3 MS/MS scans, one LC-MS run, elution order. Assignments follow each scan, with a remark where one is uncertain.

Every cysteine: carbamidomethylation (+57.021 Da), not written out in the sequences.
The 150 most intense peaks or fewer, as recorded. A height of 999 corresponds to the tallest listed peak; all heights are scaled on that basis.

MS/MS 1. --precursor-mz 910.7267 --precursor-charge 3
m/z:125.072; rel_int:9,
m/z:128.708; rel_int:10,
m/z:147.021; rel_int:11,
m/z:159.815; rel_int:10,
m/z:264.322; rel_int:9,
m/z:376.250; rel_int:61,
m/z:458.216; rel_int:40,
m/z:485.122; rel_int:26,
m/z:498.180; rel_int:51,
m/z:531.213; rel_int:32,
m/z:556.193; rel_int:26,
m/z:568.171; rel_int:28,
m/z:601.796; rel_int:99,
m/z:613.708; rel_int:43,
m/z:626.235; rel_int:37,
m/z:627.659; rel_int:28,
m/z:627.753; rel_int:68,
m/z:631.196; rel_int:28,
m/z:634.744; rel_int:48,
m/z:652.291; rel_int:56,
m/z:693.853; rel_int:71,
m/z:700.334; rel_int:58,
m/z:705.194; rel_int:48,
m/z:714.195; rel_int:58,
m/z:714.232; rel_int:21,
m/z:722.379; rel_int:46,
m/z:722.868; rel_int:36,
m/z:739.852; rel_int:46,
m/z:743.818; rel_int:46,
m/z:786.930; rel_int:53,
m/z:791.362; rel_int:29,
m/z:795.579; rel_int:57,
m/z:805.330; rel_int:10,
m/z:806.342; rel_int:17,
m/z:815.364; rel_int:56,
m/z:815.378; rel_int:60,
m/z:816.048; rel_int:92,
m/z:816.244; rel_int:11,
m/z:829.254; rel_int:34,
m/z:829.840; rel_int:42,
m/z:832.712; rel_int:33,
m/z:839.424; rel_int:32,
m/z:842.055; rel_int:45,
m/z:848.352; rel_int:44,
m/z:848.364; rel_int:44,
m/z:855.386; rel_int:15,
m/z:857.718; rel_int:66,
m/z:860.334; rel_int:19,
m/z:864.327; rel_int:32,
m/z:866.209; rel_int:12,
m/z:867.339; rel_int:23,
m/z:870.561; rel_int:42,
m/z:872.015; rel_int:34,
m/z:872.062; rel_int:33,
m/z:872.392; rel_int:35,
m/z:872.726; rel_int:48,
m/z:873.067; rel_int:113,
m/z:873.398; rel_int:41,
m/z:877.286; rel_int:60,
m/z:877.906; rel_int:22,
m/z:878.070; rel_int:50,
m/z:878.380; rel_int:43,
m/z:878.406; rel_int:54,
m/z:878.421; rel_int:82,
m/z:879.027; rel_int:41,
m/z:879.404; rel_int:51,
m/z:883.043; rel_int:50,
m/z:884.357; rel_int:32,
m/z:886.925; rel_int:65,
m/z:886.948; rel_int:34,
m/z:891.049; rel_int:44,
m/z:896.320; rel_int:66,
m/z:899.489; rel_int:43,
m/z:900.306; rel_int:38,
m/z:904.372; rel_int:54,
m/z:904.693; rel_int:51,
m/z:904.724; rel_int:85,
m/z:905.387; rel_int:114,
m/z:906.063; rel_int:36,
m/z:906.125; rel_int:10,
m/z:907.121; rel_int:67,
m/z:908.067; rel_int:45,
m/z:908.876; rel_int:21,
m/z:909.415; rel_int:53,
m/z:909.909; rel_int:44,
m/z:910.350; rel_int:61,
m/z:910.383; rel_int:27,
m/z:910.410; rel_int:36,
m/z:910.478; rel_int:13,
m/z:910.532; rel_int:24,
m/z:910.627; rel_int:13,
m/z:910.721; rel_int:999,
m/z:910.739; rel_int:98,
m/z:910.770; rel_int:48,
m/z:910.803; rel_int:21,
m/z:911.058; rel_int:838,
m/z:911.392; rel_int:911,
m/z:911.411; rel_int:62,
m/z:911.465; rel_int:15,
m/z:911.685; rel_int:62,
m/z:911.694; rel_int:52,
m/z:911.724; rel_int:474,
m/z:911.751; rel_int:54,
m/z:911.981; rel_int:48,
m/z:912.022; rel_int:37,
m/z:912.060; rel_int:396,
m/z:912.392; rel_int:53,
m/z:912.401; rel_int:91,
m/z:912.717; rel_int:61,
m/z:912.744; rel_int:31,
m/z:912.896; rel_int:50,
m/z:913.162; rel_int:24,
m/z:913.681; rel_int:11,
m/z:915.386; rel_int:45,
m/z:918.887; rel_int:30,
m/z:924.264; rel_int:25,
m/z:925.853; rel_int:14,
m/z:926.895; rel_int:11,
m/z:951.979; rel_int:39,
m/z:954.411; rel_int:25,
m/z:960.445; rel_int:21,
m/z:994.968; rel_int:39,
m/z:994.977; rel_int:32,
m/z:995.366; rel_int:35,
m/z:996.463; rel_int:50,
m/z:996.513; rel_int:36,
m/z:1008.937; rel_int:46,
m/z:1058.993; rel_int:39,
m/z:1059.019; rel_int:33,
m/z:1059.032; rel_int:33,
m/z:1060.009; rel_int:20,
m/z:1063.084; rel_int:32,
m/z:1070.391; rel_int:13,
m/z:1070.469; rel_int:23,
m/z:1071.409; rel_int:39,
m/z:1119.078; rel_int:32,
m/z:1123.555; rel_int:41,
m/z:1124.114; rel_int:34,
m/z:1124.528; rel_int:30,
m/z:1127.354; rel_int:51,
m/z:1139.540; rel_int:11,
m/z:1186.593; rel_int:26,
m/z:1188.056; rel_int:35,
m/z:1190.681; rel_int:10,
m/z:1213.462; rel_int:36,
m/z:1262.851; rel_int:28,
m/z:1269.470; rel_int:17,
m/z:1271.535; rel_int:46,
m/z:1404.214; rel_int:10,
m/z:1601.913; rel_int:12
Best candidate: S(ph)TSEEQSEEAEGAIKPTAVAEDDEK
Certainty: low, 55%
Other contenders: STS(ph)EEQSEEAEGAIKPTAVAEDDEK, very low, 25%; ST(ph)SEEQSEEAEGAIKPTAVAEDDEK, very low, 10%
Localization is not certain.
Neutral mass: 2729.158 Da
Marked peaks for the first candidate: 485.12 [b4], 601.80 [y11^2], 693.85 [y13^2], 722.38 [y14^2], 829.25 [b7], 860.33 [b8-H3PO4], 877.91 [y17-H2O^2], 878.07 [parent-H3PO4^3], 878.41 [parent-H3PO4^3 isotope], 878.42 [y17-NH3^2], 886.93 [y17^2], 904.72 [parent-H2O^3], 910.72 [parent^3], 918.89 [b17-H2O^2], 954.41 [b18-H2O^2], 994.97 [y19^2], 1058.99 [y20^2], 1188.06 [y22^2]

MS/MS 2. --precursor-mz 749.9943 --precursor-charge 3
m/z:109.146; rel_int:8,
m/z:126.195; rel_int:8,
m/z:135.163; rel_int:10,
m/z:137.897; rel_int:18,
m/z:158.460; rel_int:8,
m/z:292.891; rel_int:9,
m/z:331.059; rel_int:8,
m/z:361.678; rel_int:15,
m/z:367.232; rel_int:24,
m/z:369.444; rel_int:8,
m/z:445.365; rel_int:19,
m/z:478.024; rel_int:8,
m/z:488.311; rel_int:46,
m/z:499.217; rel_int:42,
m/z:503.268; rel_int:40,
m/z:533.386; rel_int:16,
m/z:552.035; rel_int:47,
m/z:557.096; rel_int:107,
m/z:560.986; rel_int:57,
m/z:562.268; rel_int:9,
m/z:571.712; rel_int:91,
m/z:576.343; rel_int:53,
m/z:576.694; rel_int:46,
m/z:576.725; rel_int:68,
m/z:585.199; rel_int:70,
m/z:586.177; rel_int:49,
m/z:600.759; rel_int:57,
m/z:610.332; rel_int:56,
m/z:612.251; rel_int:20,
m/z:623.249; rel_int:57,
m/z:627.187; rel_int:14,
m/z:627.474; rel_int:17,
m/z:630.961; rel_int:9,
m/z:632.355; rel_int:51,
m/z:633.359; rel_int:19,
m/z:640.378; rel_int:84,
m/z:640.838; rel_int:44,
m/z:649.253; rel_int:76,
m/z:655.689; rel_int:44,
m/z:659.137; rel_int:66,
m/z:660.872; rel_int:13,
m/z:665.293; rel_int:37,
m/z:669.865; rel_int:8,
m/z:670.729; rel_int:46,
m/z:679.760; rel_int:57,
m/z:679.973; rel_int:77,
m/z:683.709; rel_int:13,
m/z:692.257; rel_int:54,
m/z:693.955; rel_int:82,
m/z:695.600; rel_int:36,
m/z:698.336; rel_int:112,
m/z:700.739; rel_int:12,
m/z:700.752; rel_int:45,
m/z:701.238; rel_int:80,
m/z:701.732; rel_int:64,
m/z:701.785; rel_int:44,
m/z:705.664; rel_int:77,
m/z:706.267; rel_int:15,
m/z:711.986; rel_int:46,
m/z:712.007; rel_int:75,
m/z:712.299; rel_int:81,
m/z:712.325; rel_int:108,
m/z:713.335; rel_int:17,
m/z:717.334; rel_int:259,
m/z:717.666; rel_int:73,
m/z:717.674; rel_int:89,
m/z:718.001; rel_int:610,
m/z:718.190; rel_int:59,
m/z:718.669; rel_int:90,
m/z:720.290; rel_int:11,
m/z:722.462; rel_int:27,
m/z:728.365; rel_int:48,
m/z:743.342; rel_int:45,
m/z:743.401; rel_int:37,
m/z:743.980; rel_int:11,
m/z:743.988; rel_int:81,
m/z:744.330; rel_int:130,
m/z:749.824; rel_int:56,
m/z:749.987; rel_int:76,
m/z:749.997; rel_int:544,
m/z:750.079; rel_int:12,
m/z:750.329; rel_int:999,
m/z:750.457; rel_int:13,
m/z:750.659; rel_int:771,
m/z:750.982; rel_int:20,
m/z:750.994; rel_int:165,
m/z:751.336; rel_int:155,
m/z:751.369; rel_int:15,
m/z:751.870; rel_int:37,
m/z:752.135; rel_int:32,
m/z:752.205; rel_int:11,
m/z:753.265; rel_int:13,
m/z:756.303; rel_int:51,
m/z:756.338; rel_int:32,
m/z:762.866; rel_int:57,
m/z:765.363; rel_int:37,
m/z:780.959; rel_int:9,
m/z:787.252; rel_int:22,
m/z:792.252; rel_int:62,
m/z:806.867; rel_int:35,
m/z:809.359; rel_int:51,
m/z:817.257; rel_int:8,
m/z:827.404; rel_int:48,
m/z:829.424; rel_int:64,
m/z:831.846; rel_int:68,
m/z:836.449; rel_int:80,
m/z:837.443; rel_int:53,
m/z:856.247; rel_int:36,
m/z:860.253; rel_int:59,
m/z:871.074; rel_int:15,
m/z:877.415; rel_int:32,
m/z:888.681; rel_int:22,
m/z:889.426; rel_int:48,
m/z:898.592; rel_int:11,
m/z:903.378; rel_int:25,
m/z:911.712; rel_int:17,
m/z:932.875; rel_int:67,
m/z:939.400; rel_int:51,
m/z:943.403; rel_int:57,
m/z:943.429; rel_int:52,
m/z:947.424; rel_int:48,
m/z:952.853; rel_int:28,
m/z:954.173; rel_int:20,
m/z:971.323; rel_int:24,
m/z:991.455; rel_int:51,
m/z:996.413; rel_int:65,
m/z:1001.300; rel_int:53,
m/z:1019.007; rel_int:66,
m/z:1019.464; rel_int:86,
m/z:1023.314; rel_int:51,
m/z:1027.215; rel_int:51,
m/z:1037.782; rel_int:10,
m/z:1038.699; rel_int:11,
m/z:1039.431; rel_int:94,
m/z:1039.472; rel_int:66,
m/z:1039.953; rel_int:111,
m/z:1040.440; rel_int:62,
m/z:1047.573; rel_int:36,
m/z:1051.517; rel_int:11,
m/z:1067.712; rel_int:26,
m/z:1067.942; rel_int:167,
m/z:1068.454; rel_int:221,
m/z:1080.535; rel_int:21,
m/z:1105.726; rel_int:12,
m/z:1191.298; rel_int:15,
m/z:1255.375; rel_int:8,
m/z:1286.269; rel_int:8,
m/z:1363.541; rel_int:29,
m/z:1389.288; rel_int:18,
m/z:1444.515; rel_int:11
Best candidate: IGSDGS(ph)QEDAKEDGFGSEVIK
Certainty: fairly high, 85%
Other contenders: IGS(ph)DGSQEDAKEDGFGSEVIK, very low, 15%
Localization is not certain.
Calculated monoisotopic mass: 2246.9580 Da | Neutral mass: 2246.961 Da
Marked peaks for the first candidate: 488.31 [y4], 499.22 [b6-H3PO4], 632.36 [y6], 633.36 [y6 isotope], 649.25 [b12^2], 712.30 [y20^3], 717.33 [parent-H3PO4^3], 717.67 [parent-H3PO4^3 isotope], 717.67 [parent-H3PO4^3 isotope], 743.99 [parent-H2O^3], 744.33 [parent-NH3^3], 750.00 [parent^3], 750.33 [parent^3 isotope], 750.66 [parent^3 2nd isotope], 750.99 [parent^3 3rd isotope], 756.30 [b8-H3PO4], 831.85 [b17-H3PO4^2], 836.45 [y8], 889.43 [y17-H3PO4^2], 1023.31 [b10-NH3], 1039.43 [y19^2], 1067.94 [y20^2], 1080.54 [y10]

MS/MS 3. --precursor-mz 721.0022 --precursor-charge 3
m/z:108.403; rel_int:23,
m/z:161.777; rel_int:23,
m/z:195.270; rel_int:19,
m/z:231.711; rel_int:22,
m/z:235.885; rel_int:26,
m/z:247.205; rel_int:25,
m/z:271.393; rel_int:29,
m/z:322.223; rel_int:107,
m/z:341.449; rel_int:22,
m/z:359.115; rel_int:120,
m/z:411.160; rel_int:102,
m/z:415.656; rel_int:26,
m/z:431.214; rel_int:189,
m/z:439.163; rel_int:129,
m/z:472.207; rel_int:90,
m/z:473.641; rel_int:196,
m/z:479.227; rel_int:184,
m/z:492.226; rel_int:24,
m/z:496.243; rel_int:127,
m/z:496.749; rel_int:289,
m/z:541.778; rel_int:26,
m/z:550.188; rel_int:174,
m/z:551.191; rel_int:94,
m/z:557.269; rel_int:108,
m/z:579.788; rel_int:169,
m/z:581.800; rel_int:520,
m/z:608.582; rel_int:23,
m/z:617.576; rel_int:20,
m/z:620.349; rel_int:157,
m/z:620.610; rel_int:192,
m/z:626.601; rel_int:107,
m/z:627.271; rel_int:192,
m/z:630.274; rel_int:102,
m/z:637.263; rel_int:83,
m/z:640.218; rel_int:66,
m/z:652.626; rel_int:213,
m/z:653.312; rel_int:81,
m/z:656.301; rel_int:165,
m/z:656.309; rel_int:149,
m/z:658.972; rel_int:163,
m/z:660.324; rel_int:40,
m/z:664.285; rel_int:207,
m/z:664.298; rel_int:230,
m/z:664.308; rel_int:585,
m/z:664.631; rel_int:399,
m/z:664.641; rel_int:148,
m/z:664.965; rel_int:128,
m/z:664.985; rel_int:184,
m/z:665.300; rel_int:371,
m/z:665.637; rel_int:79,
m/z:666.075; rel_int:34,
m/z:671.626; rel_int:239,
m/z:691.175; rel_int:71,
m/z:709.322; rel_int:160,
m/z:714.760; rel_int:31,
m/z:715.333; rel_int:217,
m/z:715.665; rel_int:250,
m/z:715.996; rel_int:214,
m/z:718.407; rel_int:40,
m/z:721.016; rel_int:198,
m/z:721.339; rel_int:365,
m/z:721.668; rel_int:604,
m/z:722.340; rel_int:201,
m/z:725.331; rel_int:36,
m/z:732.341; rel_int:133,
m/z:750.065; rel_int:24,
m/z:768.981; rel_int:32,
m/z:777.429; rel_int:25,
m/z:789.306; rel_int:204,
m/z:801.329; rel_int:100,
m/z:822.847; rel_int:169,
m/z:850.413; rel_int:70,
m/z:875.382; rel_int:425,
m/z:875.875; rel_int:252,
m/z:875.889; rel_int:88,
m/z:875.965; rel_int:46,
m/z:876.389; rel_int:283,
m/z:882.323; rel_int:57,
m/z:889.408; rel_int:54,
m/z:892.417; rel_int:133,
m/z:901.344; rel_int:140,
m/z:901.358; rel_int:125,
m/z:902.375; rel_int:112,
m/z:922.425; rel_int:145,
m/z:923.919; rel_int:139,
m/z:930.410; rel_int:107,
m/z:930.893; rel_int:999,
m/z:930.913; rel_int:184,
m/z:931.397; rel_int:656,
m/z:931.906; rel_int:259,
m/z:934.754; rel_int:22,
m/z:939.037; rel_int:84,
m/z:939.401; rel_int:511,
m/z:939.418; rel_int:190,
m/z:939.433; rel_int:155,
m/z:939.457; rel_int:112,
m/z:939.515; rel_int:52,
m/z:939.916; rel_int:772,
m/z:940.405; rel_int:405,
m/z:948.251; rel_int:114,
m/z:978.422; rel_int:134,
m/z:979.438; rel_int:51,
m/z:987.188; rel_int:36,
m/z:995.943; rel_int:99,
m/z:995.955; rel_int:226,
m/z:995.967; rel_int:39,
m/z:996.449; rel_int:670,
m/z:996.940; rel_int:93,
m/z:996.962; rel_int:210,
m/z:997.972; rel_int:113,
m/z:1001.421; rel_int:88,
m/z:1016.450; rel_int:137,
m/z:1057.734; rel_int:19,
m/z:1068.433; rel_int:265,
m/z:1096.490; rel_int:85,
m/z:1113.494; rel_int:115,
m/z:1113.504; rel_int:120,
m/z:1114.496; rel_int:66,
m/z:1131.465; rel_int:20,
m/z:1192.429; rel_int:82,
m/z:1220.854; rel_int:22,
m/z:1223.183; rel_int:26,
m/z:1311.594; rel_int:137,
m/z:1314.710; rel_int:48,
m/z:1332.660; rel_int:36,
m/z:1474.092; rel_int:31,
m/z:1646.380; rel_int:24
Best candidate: GLLQDDAHPTLVTY(ph)ADHSK
Certainty: fairly high, 90%
Calculated monoisotopic mass: 2159.9889 Da | Neutral mass: 2159.985 Da
Marked peaks: 411.16 [ADHS internal], 557.27 [y5], 656.30 [y11^2], 664.30 [y17^3], 664.63 [y17^3 isotope], 664.97 [y17^3 2nd isotope], 715.33 [parent-NH3^3], 715.67 [parent-NH3^3 isotope], 716.00 [parent-NH3^3 2nd isotope], 850.41 [b8], 875.38 [y15^2], 875.89 [y15^2 isotope], 901.34 [y7], 930.41 [y16-H2O^2], 930.89 [y16-NH3^2], 930.91 [y16-H2O^2 isotope], 931.40 [y16-NH3^2 isotope], 931.91 [y16-NH3^2 2nd isotope], 939.40 [y16^2], 995.96 [y17^2], 1096.49 [y9-NH3], 1113.49 [y9], 1114.50 [y9 isotope], 1311.59 [y11]

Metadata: Source species: Homo sapiens. The sample: strain: HEK293T; material: cell lysate; extract: TiO2 phosphopeptide enrichment. Enzyme: trypsin.